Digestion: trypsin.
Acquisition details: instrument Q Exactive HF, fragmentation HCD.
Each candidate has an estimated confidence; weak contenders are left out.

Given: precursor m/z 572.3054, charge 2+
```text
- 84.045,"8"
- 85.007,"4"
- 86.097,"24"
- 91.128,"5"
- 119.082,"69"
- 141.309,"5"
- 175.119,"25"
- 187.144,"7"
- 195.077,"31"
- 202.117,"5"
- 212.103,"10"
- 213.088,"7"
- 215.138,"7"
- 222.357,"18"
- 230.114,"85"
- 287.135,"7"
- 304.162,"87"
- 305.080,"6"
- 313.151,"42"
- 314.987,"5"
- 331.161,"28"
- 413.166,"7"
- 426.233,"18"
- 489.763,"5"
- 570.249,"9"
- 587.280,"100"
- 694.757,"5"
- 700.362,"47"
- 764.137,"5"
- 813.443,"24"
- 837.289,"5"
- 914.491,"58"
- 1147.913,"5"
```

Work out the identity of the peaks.
  175.119 y1 +R
  304.162 y2 +E
  587.280 y5 +PAD
  700.362 y6 +L
  813.443 y7 +I
  914.491 y8 +T
  230.114 b2 +TQ
  331.161 b3 +T
  287.135 y2-NH3
  570.249 y5-NH3
  212.103 b2-H2O
  213.088 b2-NH3
  313.151 b3-H2O
  426.233 b4-H2O
  202.117 a2
  187.144 internal-TI-CO
  215.138 internal-TI
  413.166 internal-PADE
  84.045 imm E-H2O
  86.097 imm L/I

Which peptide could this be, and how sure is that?
* TQTILPADER | 0.99